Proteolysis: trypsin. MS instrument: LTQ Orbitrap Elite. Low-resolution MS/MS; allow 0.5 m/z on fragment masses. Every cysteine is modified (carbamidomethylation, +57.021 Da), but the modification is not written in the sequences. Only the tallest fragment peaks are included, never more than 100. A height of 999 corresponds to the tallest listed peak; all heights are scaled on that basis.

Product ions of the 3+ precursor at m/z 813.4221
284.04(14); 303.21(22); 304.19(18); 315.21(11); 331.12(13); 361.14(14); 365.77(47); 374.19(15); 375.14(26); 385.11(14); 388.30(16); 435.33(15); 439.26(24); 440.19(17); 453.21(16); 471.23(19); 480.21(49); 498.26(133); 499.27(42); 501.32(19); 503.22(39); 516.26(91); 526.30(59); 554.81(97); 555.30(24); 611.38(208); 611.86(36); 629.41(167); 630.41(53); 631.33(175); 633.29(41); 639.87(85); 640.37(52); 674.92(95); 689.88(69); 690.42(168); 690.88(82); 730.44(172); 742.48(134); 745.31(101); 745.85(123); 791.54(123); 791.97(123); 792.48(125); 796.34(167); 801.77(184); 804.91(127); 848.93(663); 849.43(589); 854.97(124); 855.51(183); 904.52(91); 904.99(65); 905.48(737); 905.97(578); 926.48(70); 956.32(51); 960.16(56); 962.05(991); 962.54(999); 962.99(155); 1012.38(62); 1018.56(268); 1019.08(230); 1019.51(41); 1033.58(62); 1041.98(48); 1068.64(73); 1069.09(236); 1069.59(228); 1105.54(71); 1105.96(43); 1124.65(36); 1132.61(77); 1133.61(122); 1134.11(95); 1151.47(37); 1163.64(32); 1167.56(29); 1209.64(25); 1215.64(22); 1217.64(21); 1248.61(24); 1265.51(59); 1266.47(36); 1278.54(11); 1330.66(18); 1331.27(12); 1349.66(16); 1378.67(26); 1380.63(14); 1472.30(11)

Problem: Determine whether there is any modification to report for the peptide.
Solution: No, none.

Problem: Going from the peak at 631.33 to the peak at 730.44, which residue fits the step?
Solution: It works out to 99.11, which fits valine (V) (residue mass 99.07).

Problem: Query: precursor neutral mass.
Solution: Result 2437.244 Da; calc: (m/z − 1.00728) × 3.

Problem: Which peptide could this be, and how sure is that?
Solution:
1. ATETLLIDSSEGIGHALVQEAQR | 0.99

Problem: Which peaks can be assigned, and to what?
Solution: 303.21 y2 | 503.22 y4 | 631.33 y5 | 730.44 y6 | 365.77 y6 2+ | 526.30 y9 2+ | 554.81 y10 2+ | 639.87 y12 2+ | 791.54 y15 2+ | 848.93 y16 2+ | 905.48 y17 2+ | 962.05 y18 2+ | 1018.56 y19 2+ | 1133.61 y21 2+ | 516.26 b5 | 629.41 b6 | 742.48 b7 | 1217.64 b12 | 1330.66 b13 | 854.97 b17 2+ | 904.52 b18 2+ | 1068.64 b21 2+ | 498.26 b5-H2O | 926.48 b9-H2O | 611.38 y11 2+ or b6-H2O | 499.27 b5-H2O iso1 | 630.41 b6 iso1